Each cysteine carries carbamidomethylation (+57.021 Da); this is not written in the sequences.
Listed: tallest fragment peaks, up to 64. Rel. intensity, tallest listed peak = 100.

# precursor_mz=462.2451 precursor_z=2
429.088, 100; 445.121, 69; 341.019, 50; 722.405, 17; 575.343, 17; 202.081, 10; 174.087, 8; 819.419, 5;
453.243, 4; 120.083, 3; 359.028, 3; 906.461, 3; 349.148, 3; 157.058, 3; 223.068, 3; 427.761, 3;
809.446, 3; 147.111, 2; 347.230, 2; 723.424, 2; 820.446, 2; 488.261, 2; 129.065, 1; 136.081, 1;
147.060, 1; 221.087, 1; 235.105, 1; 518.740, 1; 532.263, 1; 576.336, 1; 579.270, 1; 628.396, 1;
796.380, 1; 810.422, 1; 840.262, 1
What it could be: {"NSFLDSLK": "very high, 98%"}
Mass error: -0.4 ppm
Explained intensity: 21%
Backbone bonds with an ion: 5 of 7
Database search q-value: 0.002
Order taken from the database: L4-D5, S6-L7
What each peak is:
- y(6), 722.405
- y(5), 575.343
- b(2), 202.081
- a(2), 174.087
- precursor-H2O²⁺, 453.243
- immonium F, 120.083
- b(3), 349.148
- y(7), 809.446
- y(1), 147.111
- y(3), 347.230

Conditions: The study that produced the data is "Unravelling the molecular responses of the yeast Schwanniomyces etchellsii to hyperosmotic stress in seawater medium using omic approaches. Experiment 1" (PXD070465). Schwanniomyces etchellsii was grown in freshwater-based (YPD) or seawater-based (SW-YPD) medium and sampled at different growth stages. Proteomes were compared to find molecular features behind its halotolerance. The digestion used trypsin. The experiment used TripleTOF 6600+ as its mass spectrometer.